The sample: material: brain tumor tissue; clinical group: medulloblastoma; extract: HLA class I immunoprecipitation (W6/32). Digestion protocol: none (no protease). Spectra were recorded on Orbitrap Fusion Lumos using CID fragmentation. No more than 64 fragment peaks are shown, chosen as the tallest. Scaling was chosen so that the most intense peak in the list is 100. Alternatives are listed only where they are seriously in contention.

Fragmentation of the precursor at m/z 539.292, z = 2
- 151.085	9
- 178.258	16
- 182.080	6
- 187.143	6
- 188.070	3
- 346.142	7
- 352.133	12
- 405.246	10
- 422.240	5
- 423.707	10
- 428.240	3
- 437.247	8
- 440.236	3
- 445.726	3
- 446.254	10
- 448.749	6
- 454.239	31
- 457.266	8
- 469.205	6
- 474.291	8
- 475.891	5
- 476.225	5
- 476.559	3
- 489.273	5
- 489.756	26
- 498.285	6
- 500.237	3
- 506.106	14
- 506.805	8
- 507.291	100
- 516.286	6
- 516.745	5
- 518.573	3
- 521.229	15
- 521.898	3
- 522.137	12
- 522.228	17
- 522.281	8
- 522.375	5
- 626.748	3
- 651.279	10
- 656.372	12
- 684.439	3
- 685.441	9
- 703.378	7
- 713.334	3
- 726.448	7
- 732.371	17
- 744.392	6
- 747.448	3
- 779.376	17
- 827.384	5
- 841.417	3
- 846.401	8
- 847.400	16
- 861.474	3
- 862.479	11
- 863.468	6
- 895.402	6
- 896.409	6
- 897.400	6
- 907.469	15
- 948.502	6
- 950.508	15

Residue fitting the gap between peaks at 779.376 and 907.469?
The spacing of 128.093 matches lysine (K), whose residue mass is 128.095.

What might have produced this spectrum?
1. VAKKLGEM(ox)W, 99%

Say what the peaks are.
507.29,precursor-64(2+)
454.24,y7(2+)
489.76,y8(2+)
779.38,y6
907.47,y7
352.13,y2
651.28,y5
437.25,b8(2+)
726.45,b7
422.24,y7-64(2+)
522.38,b5-18
445.73,y7-17(2+)
428.24,b8-18(2+)

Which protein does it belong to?
High mobility group protein B1 (HMGB1, P09429), residues 125 to 133; it is shared, with other genes numbering 2.

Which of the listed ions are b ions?
b7 and b8.

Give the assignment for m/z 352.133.
Identity of m/z 352.133: y2 - the last 2 residues (MW), charge 1+.